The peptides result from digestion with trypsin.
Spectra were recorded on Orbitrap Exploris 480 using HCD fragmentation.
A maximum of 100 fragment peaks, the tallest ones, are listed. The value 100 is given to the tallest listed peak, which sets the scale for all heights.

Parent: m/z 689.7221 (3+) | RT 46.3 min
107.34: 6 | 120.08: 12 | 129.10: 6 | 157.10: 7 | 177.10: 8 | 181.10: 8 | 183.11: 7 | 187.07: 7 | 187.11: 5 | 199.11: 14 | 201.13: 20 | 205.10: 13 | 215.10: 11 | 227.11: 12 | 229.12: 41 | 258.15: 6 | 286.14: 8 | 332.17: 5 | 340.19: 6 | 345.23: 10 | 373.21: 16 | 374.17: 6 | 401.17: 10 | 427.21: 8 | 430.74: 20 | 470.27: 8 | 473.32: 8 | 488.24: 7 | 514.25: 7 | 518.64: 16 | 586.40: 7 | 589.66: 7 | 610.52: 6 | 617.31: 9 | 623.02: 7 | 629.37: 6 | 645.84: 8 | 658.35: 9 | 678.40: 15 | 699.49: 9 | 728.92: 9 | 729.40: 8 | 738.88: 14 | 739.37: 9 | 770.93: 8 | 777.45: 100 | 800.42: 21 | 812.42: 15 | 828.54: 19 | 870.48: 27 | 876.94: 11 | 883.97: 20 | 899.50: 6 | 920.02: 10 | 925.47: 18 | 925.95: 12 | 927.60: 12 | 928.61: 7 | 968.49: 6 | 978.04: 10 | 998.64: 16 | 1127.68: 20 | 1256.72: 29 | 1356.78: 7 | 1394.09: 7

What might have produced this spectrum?
1. IDVGEPTVEEAVEILKGLR: 99%

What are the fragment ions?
{"129.10": "internal VG-CO", "157.10": "internal VG", "181.10": "internal PT-H2O", "187.07": "internal GE", "187.11": "internal DV-CO", "199.11": "internal PT", "201.13": "a(2)", "215.10": "internal DV", "227.11": "internal EP", "229.12": "b(2)", "286.14": "internal VGE", "345.23": "y(3)", "401.17": "internal DVGE", "473.32": "y(4)", "514.25": "b(5)", "586.40": "y(5)", "678.40": "y(12)²⁺", "699.49": "y(6)", "728.92": "y(13)²⁺", "777.45": "y(14)²⁺", "828.54": "y(7)", "870.48": "y(16)²⁺", "920.02": "y(17)²⁺", "927.60": "y(8)", "998.64": "y(9)", "1127.68": "y(10)", "1256.72": "y(11)"}

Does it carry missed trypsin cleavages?
1, located after K16.

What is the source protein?
ATP-dependent Clp protease ATP-binding subunit ClpA (clpA, A0A4P6HKV8, Solidesulfovibrio carbinolicus), residues 340 to 358.

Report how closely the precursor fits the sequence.
Calculation gives m/z 689.7159, hence an error of +9.0 ppm.

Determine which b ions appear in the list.
b2 and b5.